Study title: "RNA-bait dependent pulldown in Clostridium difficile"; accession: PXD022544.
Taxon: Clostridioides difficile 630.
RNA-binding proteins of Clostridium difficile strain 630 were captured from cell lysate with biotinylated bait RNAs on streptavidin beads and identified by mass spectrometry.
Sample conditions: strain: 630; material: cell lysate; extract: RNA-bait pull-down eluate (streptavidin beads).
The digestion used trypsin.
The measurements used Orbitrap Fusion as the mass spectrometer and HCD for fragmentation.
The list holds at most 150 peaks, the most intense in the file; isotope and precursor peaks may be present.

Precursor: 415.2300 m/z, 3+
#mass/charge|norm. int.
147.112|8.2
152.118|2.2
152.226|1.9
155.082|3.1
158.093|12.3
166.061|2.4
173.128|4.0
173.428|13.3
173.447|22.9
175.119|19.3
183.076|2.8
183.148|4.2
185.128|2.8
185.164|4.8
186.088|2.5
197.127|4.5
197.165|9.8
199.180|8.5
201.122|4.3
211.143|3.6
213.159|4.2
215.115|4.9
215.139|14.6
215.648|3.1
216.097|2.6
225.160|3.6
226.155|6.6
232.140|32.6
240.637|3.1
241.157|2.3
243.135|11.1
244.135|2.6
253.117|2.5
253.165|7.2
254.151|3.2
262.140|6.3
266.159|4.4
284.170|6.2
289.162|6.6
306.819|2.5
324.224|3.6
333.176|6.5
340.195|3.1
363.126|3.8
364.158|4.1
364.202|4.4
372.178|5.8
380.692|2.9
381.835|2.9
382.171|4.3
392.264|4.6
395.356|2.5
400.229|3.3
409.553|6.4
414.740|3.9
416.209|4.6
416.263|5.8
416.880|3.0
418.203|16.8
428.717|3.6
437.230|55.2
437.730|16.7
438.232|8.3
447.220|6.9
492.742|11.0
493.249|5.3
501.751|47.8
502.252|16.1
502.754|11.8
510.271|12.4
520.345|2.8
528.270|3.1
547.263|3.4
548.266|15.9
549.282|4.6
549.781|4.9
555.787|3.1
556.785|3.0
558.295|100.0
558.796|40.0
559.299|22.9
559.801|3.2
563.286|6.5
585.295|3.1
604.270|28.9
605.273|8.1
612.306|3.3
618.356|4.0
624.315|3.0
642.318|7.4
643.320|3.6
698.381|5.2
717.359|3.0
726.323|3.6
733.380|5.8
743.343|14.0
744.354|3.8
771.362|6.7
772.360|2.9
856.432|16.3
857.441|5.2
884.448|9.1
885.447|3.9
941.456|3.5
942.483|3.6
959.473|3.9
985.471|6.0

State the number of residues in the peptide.
11 residues in total.

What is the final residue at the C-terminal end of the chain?
Arginine, i.e. R.

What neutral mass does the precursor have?
A neutral mass of 1242.668 Da follows from (m/z − 1.00728) × 3.

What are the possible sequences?
KLELRGEGEGR
Confidence: 99%

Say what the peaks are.
175.119: y1, 232.140: y2, 418.203: y4, 604.270: y6, 380.692: y7^2, 437.230: y8^2, 501.751: y9^2, 558.295: y10^2, 158.093: y1-NH3, 215.115: y2-NH3, 743.343: y7-NH3, 372.178: y7-NH3^2, 856.432: y8-NH3, 428.717: y8-NH3^2, 985.471: y9-NH3, 492.742: y9-H2O^2, 549.781: y10-NH3^2, 225.160: b2-NH3, 409.553: precursor-NH3^3, 215.139: LE-CO internal, 243.135: LE internal, 437.730: y8^2 iso1, 438.232: y8^2 iso2, 493.249: y9-H2O^2 iso1, 502.252: y9^2 iso1, 502.754: y9^2 iso2, 558.796: y10^2 iso1, 559.299: y10^2 iso2, 559.801: y10^2 iso3, 605.273: y6 iso1, 857.441: y8-NH3 iso1

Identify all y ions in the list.
y1, y2, y4, y6, y7, y8, y9 and y10.

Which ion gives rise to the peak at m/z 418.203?
At m/z 418.203 the ion is y4, which denotes the last 4 residues (GEGR), charge 1+.

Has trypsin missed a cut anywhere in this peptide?
Missed cleavages: 2; C-terminal to K1 and R5.

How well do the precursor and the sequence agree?
The calculated m/z comes out at 415.2300, for an error of +0.1 ppm.